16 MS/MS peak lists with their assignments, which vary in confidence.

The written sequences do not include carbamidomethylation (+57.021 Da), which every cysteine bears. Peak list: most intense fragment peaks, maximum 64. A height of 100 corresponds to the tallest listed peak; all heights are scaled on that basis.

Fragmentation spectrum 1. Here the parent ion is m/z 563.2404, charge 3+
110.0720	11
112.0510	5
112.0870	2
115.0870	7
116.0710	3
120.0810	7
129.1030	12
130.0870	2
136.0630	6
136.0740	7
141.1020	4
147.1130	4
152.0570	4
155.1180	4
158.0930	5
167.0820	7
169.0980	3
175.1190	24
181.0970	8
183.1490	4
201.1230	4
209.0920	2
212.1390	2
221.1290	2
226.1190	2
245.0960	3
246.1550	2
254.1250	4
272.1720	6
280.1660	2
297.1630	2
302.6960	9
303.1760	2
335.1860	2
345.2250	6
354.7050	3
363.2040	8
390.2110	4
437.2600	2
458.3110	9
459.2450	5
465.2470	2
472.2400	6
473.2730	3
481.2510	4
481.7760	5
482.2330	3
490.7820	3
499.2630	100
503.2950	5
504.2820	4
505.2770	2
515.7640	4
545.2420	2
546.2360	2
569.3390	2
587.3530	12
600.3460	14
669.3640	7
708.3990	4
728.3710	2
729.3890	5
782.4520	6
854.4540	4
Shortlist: {"SSHS[+79.9663]PSTAS[+79.9663]VELVAR": 0.30, "SSHS[+79.9663]PS[+79.9663]TASVELVAR": 0.10, "SSHS[+79.9663]PST[+79.9663]ASVELVAR": 0.05, "SS[+79.9663]HS[+79.9663]PSTASVELVAR": 0.05, "something unlisted": 0.50}
The doubt is over which residue is modified.
Fragment matches (first sequence):
y1 +R 175.1190
y2 +A 246.1550
y3 +V 345.2250
y4 +L 458.3110
y5 +E 587.3530
y1-17 158.0930
y5-18 569.3390
H immonium 110.0720
R-17 immonium 112.0870

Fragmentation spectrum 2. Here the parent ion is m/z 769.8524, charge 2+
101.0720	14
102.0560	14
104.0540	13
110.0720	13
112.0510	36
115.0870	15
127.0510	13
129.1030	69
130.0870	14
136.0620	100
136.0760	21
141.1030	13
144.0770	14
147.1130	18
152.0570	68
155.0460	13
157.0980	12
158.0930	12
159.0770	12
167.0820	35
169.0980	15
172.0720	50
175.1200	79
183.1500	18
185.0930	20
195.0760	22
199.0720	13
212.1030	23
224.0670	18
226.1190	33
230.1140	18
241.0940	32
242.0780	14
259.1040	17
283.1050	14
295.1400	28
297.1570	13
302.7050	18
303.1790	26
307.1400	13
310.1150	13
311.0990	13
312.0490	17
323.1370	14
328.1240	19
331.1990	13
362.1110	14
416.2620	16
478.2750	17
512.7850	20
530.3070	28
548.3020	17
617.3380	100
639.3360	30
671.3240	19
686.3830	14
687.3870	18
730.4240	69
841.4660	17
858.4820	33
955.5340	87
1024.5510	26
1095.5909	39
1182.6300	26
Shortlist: {"NGSSAS[+79.9663]PQLSNLQR": 0.99}
Formula: C58H100N21O26P
Cleavages seen: 10 of 13
Source protein: Nrm1 (NCU04927, Q7S3U0)
Fragment matches:
y1 +R 175.1200
y2 +Q 303.1790
y3 +L 416.2620
y4 +N 530.3070
y5 +S 617.3380
y6 +L 730.4240
y7 +Q 858.4820
y8 +P 955.5340
y8^2 478.2750
b2 +NG 172.0720
b3 +S 259.1040
y1-17 158.0930
y9-98 1024.5510
y9-98^2 512.7850
y10-98 1095.5909
y10-98^2 548.3020
y11-98 1182.6300
b2-17 155.0460
b3-18 241.0940
b3-17 242.0780
b4-18 328.1240
a2 144.0770
int. SA 159.0770
int. PQ 226.1190
Q immonium 101.0720

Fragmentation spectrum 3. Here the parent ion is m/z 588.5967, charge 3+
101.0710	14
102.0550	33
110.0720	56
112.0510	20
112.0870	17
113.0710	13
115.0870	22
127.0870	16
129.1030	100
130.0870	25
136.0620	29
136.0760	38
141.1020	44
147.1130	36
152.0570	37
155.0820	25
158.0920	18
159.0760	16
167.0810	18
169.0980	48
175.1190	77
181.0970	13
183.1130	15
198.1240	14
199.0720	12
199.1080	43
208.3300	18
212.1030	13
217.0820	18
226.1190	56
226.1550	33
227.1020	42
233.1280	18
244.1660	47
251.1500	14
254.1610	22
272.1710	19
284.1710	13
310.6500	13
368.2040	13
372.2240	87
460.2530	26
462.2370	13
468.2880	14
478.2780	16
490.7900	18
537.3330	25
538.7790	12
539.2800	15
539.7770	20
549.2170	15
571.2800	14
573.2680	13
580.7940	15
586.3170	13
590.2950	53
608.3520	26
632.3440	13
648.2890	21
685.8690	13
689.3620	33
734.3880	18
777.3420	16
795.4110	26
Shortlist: {"ARS[+79.9663]AT[+79.9663]VSELGPYPQK": 0.70, "ARS[+79.9663]ATVS[+79.9663]ELGPYPQK": 0.30}
The doubt is over which residue is modified.
Source protein: Transcription factor MST12 (pp-1, Q1K623)
Fragment matches (first sequence):
y1 +K 147.1130
y3 +PQ 372.2240
y5 +PY 632.3440
y6 +G 689.3620
y1-18 129.1030
y1-17 130.0870
b4-98 368.2040
b5-98 549.2170
b6-98 648.2890
Q immonium 101.0710
E immonium 102.0550
R-17 immonium 112.0870
Y immonium 136.0760

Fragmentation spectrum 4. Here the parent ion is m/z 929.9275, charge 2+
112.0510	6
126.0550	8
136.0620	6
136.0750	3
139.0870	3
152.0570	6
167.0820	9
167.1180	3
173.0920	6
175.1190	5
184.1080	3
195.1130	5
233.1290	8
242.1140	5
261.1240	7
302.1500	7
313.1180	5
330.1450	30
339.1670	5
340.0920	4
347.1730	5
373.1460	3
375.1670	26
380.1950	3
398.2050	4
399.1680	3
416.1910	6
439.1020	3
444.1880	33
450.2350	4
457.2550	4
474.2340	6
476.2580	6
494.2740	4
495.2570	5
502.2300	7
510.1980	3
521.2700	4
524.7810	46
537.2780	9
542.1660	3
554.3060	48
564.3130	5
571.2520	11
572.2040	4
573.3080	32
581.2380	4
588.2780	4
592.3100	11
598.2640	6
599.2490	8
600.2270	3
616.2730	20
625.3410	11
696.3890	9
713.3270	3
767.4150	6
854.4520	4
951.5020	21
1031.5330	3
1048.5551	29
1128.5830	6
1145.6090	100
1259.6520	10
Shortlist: {"TAS[+79.9663]PYNPPPSAAAPPANR": 0.98}
Formula: C78H120N23O28P
Cleavages seen: 13 of 17
Source protein: Protein transport protein sec31 (sec31, Q873A1)
Fragment matches:
y1 +R 175.1190
y4 +PAN 457.2550
y5 +P 554.3060
y6 +A 625.3410
y7 +A 696.3890
y8 +A 767.4150
y9 +S 854.4520
y10 +P 951.5020
y10^2 476.2580
y11 +P 1048.5551
y11^2 524.7810
y12 +P 1145.6090
y12^2 573.3080
y13 +N 1259.6520
b2 +TA 173.0920
b3 +S[+79.9663] 340.0920
y5-17 537.2780
y11-17 1031.5330
y12-17 1128.5830
b3-98 242.1140
b4-98 339.1670
b5-98 502.2300
b6-98 616.2730
b7-98 713.3270
int. PP-28 167.1180
int. PP 195.1130
int. PY-28 233.1290
int. PY 261.1240
int. PYN 375.1670
int. PPAN 380.1950
int. PSAAA 398.2050
int. PPPSA 450.2350
int. PPSAAA 495.2570
int. PPPSAA 521.2700
int. S[+79.9663]PYN 542.1660
Y immonium 136.0750

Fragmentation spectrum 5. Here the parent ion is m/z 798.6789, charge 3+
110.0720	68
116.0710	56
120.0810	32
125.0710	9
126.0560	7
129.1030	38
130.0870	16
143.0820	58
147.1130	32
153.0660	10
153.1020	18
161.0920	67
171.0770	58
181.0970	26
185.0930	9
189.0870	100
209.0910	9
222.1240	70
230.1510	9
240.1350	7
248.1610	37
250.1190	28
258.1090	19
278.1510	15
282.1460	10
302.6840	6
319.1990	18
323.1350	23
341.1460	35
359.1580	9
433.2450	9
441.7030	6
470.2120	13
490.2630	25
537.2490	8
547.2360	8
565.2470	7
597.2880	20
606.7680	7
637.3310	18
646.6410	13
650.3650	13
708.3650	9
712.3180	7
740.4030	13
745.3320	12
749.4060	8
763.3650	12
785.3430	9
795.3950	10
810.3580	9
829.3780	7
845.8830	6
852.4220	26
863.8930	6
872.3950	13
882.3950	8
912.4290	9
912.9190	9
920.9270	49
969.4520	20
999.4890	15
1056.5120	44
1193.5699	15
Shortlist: {"STS[+79.9663]TPPSMFGQHGFGSAFGNATK": 0.40, "STST[+79.9663]PPSMFGQHGFGSAFGNATK": 0.40, "S[+79.9663]TSTPPSMFGQHGFGSAFGNATK": 0.10, "ST[+79.9663]STPPSMFGQHGFGSAFGNATK": 0.05}
The doubt is over which residue is modified.
Source protein: General negative regulator of transcription subunit 4 (NCU04073, Q7RZE6)
Fragment matches (first sequence):
y1 +K 147.1130
y2 +T 248.1610
y3 +A 319.1990
y4 +N 433.2450
y5 +G 490.2630
y6 +F 637.3310
y7 +A 708.3650
y8 +S 795.3950
y9 +G 852.4220
y10 +F 999.4890
y11 +G 1056.5120
y12 +H 1193.5699
y12^2 597.2880
y15^2 +FGQ 763.3650
y17^2 +SM 872.3950
y18^2 +P 920.9270
y19^2 +P 969.4520
b2 +ST 189.0870
y1-18 129.1030
y1-17 130.0870
y2-18 230.1510
y2-17^2 116.0710
y17-17^2 863.8930
b2-18 171.0770
b3-98 258.1090
b4-98 359.1580
a2 161.0920
int. PS 185.0930
int. PPS 282.1460
int. FGQH 470.2120
H immonium 110.0720
F immonium 120.0810

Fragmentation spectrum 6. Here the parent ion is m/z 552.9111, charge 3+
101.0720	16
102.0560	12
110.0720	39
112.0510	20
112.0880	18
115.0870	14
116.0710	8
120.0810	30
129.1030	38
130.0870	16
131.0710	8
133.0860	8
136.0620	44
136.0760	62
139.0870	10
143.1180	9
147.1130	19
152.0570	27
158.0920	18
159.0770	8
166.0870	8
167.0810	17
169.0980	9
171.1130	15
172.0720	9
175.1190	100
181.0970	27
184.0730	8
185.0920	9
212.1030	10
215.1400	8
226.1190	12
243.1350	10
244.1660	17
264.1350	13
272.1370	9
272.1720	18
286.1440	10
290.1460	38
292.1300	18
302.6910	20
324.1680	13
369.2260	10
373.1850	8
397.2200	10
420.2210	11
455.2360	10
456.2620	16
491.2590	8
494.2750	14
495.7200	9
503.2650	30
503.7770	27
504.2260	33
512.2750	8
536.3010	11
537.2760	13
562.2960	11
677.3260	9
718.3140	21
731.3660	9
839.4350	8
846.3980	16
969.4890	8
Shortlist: {"T[+79.9663]RS[+79.9663]PPPLADAATGSR": 0.90}
Formula: C62H107N21O28P2
Cleavages seen: 5 of 14
Source protein: Pre-mRNA-splicing factor cwc22 (msp-1, Q7RX84)
Fragment matches:
y1 +R 175.1190
y4 +TGS 420.2210
y5 +A 491.2590
y6 +A 562.2960
y7 +D 677.3260
y1-17 158.0920
R-17 immonium 112.0880

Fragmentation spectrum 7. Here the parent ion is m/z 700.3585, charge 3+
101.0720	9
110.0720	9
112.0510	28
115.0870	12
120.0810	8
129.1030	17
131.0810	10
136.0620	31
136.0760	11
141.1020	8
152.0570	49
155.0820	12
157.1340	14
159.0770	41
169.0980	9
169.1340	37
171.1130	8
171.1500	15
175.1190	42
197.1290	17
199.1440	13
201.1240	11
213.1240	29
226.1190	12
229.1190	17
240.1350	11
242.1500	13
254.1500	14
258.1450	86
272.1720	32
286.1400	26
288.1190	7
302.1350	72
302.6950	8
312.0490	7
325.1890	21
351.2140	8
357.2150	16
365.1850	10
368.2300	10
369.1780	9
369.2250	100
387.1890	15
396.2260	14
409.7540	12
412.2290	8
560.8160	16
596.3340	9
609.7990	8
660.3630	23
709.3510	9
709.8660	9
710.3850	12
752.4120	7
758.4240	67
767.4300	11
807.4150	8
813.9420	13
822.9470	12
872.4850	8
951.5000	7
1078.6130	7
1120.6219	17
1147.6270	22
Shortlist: {"SAVVEPVGAAPAVSSART[+79.9663]PPR": 0.65, "SAVVEPVGAAPAVS[+79.9663]SARTPPR": 0.20, "SAVVEPVGAAPAVSS[+79.9663]ARTPPR": 0.10}
The doubt is over which residue is modified.
Source protein: DUF7603 domain-containing protein (NCU02049, Q7SF29)
Fragment matches (first sequence):
y1 +R 175.1190
y2 +P 272.1720
y3 +P 369.2250
y11^2 609.7990
y14^2 +GAA 709.3510
y16^2 +PV 807.4150
b2 +SA 159.0770
b3 +V 258.1450
b4 +V 357.2150
y3-18 351.2140
y11-98 1120.6219
y11-98^2 560.8160
y12-98^2 596.3340
y14-98^2 660.3630
y16-98^2 758.4240
y17-98^2 822.9470
y18-98^2 872.4850
b3-18 240.1350
a2 131.0810
int. AP-28 141.1020
int. AP 169.0980
int. PV-28 169.1340
int. AV 171.1130
int. VV-28 171.1500
int. PV 197.1290
int. VV 199.1440
int. VE-28 201.1240
int. VE 229.1190
int. PVG 254.1500
int. PVGA 325.1890
int. PVGAA 396.2260

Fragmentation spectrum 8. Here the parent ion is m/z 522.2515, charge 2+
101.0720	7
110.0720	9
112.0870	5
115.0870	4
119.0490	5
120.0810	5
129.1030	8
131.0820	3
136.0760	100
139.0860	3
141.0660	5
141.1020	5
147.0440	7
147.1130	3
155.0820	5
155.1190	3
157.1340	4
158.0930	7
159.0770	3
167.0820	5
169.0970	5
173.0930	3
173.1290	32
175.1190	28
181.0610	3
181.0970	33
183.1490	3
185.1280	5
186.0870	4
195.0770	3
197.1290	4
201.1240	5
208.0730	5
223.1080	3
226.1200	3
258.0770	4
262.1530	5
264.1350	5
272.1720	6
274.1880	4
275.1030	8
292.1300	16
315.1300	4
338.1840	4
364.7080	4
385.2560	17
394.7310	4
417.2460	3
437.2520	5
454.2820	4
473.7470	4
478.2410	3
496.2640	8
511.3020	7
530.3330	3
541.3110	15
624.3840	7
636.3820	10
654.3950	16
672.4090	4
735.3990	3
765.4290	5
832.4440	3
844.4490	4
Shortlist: {"YQISS[+79.9663]PIR": 0.80, "YQIS[+79.9663]SPIR": 0.15}
The doubt is over which residue is modified.
Source protein: Copper-fist domain-containing protein (NCU04773, Q7S636)
Fragment matches (first sequence):
y1 +R 175.1190
y3 +PI 385.2560
b2 +YQ 292.1300
y1-17 158.0930
y4-98 454.2820
y5-98 541.3110
y6-98 654.3950
b2-17 275.1030
a2 264.1350
int. IS-28 173.1290
int. IS 201.1240
Q immonium 101.0720
R-17 immonium 112.0870
Y immonium 136.0760

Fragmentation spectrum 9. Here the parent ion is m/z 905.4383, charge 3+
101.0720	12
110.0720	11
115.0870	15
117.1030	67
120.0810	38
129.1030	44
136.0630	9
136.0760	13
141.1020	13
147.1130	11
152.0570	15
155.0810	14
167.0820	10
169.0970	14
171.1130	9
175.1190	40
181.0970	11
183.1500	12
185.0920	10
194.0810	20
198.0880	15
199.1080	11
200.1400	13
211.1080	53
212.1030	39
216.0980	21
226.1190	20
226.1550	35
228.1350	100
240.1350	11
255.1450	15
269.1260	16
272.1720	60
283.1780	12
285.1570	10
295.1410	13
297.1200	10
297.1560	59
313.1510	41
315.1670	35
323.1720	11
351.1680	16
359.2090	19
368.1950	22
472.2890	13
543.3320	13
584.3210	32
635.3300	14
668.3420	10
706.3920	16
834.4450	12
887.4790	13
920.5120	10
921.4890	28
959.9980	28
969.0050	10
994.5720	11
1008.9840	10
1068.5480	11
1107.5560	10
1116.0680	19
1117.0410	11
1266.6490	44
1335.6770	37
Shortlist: {"VQSAPNTPGFGPKS[+79.9663]PTFSQYALSPR": 0.98}
Formula: C119H181N32O39P
Cleavages seen: 13 of 24
Source protein: Hyphal anastamosis-8 protein (ham-8, Q7SEK3)
Fragment matches:
y1 +R 175.1190
y2 +P 272.1720
y3 +S 359.2090
y4 +L 472.2890
y5 +A 543.3320
y6 +Y 706.3920
y7 +Q 834.4450
y8 +S 921.4890
y9 +F 1068.5480
y11 +PT 1266.6490
y18^2 1008.9840
b2 +VQ 228.1350
b3 +S 315.1670
y2-17 255.1450
y12-98 1335.6770
y12-98^2 668.3420
y18-98^2 959.9980
y21-98^2 1116.0680
b2-17 211.1080
b3-18 297.1560
b4-18 368.1950
a2 200.1400
int. AP-28 141.1020
int. PG 155.0810
int. SP-18 167.0820
int. AP 169.0970
int. TP-28 171.1130
int. TP-18 181.0970
int. SP 185.0920
int. QS-18 198.0880
int. TP 199.1080
int. PN 212.1030
int. QS 216.0980
int. PK 226.1550
int. GPK 283.1780
int. PNT-18 295.1410
int. PNT 313.1510
int. PGFGPK 584.3210
Q immonium 101.0720
F immonium 120.0810
Y immonium 136.0760

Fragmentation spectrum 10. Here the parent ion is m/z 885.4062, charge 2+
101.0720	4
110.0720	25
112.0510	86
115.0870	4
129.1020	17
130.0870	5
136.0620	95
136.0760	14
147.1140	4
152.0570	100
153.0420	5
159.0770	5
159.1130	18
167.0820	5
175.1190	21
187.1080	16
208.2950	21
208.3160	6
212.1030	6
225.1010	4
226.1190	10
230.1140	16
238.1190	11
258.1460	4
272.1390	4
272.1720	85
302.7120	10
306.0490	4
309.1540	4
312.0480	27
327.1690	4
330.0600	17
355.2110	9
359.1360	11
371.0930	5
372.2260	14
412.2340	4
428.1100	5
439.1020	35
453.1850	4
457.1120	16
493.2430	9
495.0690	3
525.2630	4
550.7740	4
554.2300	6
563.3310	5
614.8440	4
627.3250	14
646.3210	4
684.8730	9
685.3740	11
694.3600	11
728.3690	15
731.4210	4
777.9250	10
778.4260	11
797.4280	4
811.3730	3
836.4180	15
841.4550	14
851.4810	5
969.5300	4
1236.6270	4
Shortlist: {"STTQS[+79.9663]STGVITPSNGPR": 0.35, "S[+79.9663]TTQSSTGVITPSNGPR": 0.20, "STTQSS[+79.9663]TGVITPSNGPR": 0.20, "STT[+79.9663]QSSTGVITPSNGPR": 0.05, "something unlisted": 0.20}
The doubt is over which residue is modified.
Fragment matches (first sequence):
y1 +R 175.1190
y2 +P 272.1720
y6 627.3250
y7 +T 728.3690
y8 +I 841.4550
parent-98^2 836.4180
Q immonium 101.0720

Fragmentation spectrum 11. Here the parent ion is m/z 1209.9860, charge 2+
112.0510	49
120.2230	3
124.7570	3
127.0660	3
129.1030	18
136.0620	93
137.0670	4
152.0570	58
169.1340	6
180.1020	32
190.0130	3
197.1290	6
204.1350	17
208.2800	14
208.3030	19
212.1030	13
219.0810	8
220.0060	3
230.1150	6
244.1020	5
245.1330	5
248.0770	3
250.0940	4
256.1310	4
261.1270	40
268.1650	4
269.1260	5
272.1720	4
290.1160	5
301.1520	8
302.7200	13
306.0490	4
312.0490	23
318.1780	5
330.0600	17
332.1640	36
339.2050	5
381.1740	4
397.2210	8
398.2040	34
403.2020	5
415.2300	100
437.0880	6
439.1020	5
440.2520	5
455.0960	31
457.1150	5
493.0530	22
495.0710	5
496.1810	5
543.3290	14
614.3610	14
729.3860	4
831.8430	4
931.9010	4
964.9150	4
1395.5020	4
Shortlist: {"LM[+15.9949]AATQEES[+79.9663]DEEMEDAKPNGK": 0.85, "LM[+15.9949]AAT[+79.9663]QEESDEEMEDAKPNGK": 0.05}
The doubt is over which residue is modified.
Formula: C93H152N25O44PS2
Cleavages seen: 9 of 20
Source protein: FK506-binding protein 4 (fkr-4, Q7SCN0)
Fragment matches (first sequence):
y2 +GK 204.1350
y3 +N 318.1780
y4 +P 415.2300
y5 +K 543.3290
y6 +A 614.3610
y7 +D 729.3860
b2 +LM[+15.9949] 261.1270
b3 +A 332.1640
b4 +A 403.2020
y1-18 129.1030
y3-17 301.1520
y4-18 397.2210
y4-17 398.2040
b2-64 197.1290
b3-64 268.1650
b4-64 339.2050
b5-64 440.2520
int. PNG 269.1260
int. M[+15.9949]AA 290.1160

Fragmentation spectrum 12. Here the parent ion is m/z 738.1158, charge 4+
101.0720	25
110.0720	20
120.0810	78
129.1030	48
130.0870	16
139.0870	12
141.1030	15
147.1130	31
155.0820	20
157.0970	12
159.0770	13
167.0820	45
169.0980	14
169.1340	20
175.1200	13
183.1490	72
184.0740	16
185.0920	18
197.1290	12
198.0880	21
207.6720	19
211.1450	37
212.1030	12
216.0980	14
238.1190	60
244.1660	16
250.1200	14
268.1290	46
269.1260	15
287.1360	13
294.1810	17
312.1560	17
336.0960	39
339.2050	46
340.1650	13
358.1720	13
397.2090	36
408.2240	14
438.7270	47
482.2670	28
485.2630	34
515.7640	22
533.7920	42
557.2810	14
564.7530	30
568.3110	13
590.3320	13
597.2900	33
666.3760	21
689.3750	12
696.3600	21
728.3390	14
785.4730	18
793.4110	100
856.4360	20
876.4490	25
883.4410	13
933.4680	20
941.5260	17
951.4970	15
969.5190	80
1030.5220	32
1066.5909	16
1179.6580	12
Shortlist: {"KLGHSEFGLPIQSAAPSTPGT[+79.9663]PVDSTFK": 0.90}
Formula: C129H202N33O44P
Cleavages seen: 11 of 27
Source protein: Acetyl-CoA carboxylase (NCU08535, Q7SBL5)
Fragment matches:
y1 +K 147.1130
y2 +F 294.1810
y4 +ST 482.2670
y5 +D 597.2900
y6 +V 696.3600
y7 +P 793.4110
y7^2 397.2090
y10^2 +PGT[+79.9663] 564.7530
b8 856.4360
b9 +L 969.5190
b9^2 485.2630
b10^2 +P 533.7920
b11 +I 1179.6580
b11^2 590.3320
y1-18 129.1030
y1-17 130.0870
y8-98 876.4490
y8-98^2 438.7270
y9-98 933.4680
y10-98 1030.5220
y10-98^2 515.7640
b3-18^2 141.1030
a9 941.5260
int. PG 155.0820
int. PS-28 157.0970
int. SA 159.0770
int. PS-18 167.0820
int. AP 169.0980
int. PV-28 169.1340
int. LP-28 183.1490
int. PS 185.0920
int. PV 197.1290
int. QS-18 198.0880
int. LP 211.1450
int. QS 216.0980
int. QSA-18 269.1260
int. QSA 287.1360
int. PVD 312.1560
int. PGT[+79.9663] 336.0960
int. PIQ 339.2050
int. QSAA 358.1720
int. PIQSAA 568.3110
Q immonium 101.0720
H immonium 110.0720
F immonium 120.0810

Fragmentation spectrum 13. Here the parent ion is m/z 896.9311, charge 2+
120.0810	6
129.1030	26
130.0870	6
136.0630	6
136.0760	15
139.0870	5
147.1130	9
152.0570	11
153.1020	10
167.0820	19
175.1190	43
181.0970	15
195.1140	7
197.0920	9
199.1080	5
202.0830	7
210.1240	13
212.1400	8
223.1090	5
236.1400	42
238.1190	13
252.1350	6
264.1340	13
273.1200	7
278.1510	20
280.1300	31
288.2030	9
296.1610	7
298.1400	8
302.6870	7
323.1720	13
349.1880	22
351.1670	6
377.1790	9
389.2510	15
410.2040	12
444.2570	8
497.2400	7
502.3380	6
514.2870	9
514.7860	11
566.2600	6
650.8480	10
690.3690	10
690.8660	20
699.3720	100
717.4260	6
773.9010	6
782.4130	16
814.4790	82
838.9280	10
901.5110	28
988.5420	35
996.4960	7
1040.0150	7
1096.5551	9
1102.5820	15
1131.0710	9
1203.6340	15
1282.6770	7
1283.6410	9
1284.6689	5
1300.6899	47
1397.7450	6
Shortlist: {"[+42.0106]-ATT[+79.9663]PPTNSSPGGTITLR": 0.60, "[+42.0106]-AT[+79.9663]TPPTNSSPGGTITLR": 0.40}
The doubt is over which residue is modified.
Source protein: Uncharacterized protein (NCU03385, Q1K5G3)
Fragment matches (first sequence):
y1 +R 175.1190
y2 +L 288.2030
y3 +T 389.2510
y4 +I 502.3380
y7 +GGT 717.4260
y8 +P 814.4790
y9 +S 901.5110
y10 +S 988.5420
y11 +N 1102.5820
y12 +T 1203.6340
y13 +P 1300.6899
y13^2 650.8480
y14 +P 1397.7450
y14^2 699.3720
y13-18 1282.6770
y14-18^2 690.3690
y14-17^2 690.8660
b2-18 197.0920
b3-98 298.1400
int. PT-18 181.0970
int. PP 195.1140
int. PT 199.1080
int. NS 202.0830
int. PPT-18 278.1510
int. PPT 296.1610
int. PPTN 410.2040

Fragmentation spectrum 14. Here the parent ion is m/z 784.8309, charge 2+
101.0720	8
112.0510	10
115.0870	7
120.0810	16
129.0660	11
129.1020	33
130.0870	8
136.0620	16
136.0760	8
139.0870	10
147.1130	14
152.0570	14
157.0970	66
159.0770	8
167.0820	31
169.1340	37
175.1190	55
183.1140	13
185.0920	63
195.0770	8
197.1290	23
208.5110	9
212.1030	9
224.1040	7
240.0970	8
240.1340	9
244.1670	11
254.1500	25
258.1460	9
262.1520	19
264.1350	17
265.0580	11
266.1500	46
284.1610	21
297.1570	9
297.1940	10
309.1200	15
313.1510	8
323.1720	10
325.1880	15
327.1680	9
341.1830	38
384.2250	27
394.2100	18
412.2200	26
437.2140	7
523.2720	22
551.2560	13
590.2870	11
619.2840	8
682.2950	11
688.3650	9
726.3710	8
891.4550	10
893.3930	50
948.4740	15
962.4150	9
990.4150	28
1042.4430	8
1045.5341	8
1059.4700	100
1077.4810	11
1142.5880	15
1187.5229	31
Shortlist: {"SPVGAPS[+79.9663]PNMNFDR": 0.99}
Formula: C63H98N19O24PS
Cleavages seen: 9 of 13
Source protein: PH domain-containing protein (NCU02425, V5IKZ9)
Fragment matches:
y1 +R 175.1190
y3 +FD 437.2140
y4 +N 551.2560
y5 +M 682.2950
y7 +PN 893.3930
b2 +SP 185.0920
b3 +V 284.1610
b4 +G 341.1830
b5 +A 412.2200
y8-98 962.4150
y9-98 1059.4700
y11-98 1187.5229
b2-18 167.0820
b3-18 266.1500
b4-18 323.1720
b5-18 394.2100
a2 157.0970
a5 384.2250
int. GA-28 101.0720
int. GA 129.0660
int. PV-28 169.1340
int. PV 197.1290
int. PN 212.1030
int. PVG 254.1500
int. PS[+79.9663] 265.0580
int. PVGA 325.1880
F immonium 120.0810

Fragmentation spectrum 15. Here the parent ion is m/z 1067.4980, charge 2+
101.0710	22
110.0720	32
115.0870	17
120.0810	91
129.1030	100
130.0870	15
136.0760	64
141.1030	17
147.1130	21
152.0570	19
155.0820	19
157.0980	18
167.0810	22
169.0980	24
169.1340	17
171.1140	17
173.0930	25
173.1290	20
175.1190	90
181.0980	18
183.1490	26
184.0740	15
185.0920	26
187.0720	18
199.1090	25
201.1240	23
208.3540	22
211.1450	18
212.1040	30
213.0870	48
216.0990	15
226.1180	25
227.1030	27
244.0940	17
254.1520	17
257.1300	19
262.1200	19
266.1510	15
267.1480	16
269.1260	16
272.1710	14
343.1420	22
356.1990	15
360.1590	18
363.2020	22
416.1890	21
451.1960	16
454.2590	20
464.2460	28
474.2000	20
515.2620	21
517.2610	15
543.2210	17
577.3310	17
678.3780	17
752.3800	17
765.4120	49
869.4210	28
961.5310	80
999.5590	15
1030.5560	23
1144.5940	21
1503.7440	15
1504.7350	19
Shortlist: {"ATVGGFPDFNS[+79.9663]PVSTLTSTR": 0.99}
Formula: C90H141N24O34P
Cleavages seen: 8 of 19
Source protein: Glucan 1, 4-alpha-glucosidase (NCU01085, Q1K887)
Fragment matches:
y1 +R 175.1190
y3 +ST 363.2020
y4 +T 464.2460
y5 +L 577.3310
y6 +T 678.3780
y7 +S 765.4120
y9 +PV 961.5310
b2 +AT 173.0930
y10-98 1030.5560
y11-98 1144.5940
y14-98 1503.7440
y14-98^2 752.3800
b2-18 155.0820
b3-18 254.1520
b6-18 515.2620
int. GGF 262.1200
int. PDFN 474.2000
F immonium 120.0810
y14-98 isotope 1504.7350

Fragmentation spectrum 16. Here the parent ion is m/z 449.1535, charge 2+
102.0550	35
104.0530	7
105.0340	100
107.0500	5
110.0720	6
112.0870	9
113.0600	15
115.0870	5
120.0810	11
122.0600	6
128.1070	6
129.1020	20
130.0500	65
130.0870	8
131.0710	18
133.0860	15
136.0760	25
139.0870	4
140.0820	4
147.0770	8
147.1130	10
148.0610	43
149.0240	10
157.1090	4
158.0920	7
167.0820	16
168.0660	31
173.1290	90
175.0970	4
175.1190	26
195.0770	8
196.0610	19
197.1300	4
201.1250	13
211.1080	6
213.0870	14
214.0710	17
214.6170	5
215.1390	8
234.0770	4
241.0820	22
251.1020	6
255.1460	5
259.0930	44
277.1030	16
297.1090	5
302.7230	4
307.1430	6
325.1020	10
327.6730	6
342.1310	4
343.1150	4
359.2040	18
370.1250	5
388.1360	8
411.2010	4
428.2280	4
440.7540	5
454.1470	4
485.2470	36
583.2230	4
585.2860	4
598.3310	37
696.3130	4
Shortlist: {"TVDT[+79.9663]SS[+79.9663]K": 0.35, "TVDT[+79.9663]S[+79.9663]SK": 0.35, "TVDTS[+79.9663]S[+79.9663]K": 0.10, "T[+79.9663]VDT[+79.9663]SSK": 0.05, "something unlisted": 0.15}
The doubt is over which residue is modified.
Source protein: Exoglucanase 1 (cbh-1, Q7SA23)
Fragment matches (first sequence):
y1 +K 147.1130
b2 +TV 201.1250
y1-18 129.1020
y1-17 130.0870
a2 173.1290

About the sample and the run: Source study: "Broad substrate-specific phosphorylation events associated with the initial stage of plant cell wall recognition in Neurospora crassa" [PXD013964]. Sample species: Neurospora crassa. The enzyme used for digestion was trypsin. Instrument | Q Exactive.